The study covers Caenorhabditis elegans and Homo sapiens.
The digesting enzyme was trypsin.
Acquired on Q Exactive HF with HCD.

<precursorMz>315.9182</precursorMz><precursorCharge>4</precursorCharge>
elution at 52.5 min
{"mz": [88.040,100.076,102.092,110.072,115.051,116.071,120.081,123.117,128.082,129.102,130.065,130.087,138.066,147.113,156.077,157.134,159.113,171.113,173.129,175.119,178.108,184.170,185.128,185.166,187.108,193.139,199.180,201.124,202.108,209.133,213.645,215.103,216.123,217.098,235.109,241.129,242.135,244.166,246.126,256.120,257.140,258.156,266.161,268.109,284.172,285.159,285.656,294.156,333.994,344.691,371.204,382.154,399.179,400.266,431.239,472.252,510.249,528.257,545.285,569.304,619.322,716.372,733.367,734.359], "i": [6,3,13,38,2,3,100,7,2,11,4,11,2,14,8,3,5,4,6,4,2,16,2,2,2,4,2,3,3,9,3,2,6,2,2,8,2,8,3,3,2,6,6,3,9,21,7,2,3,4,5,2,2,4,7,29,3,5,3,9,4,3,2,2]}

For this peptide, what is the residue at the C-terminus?
The residue is lysine (K).

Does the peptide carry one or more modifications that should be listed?
No.

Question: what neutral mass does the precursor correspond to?
1259.644 Da. Working: subtract the proton mass 1.00728 from the m/z, then multiply by 4.

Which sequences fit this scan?
PTRVDFNFHK, high, 99%

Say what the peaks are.
* 147.113 = y1+
* 284.172 = y2+
* 431.239 = y3+
* 216.123 = y3++
* 545.285 = y4+
* 178.108 = b3++
* 569.304 = b5+
* 285.159 = b5++
* 716.372 = b6+
* 129.102 = y1-H2O+
* 130.087 = y1-NH3+
* 266.161 = y2-H2O+
* 528.257 = y4-NH3+
* 171.113 = a2+
* 187.108 = int. VD-CO
* 215.103 = int. VD
* 258.156 = int. TR
* 371.204 = int. RVD
* 399.179 = int. NFH
* 472.252 = int. TRVD
* 88.040 = imm D
* 110.072 = imm H
* 120.081 = imm F